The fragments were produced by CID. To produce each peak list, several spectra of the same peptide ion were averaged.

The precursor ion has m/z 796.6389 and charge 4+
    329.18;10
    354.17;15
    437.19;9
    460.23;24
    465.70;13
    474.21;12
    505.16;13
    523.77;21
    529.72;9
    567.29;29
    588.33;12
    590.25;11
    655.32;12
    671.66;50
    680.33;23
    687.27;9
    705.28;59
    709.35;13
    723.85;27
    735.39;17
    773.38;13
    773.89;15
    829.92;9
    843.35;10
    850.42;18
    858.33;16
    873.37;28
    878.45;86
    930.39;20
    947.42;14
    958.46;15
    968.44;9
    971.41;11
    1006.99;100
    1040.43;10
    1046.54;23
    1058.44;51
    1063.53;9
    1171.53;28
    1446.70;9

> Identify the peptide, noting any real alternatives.
- TVQC[+57.0215]TDPAGQLPC[+57.0215]PLVSPTDPVDFKPESK 99%

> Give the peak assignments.
  329.18 b3
  354.17 PAGQ internal
  460.23 y4
  505.16 QC[+57.0215]TD internal
  523.77 y9++
  567.29 PC[+57.0215]PLV internal
  588.33 y5
  590.25 b5
  671.66 y18+++
  680.33 y12++
  687.27 b6-H2O
  705.28 b6
  709.35 y19+++
  723.85 y13++
  735.39 y6
  773.38 y14++
  773.89 y14++ M+1
  829.92 y15++
  850.42 y7
  873.37 b8
  878.45 y16++
  930.39 b9
  958.46 y17++
  1006.99 y18++
  1040.43 b10-H2O
  1046.54 y9
  1058.44 b10
  1063.53 y19++
  1171.53 b11
  1446.70 y13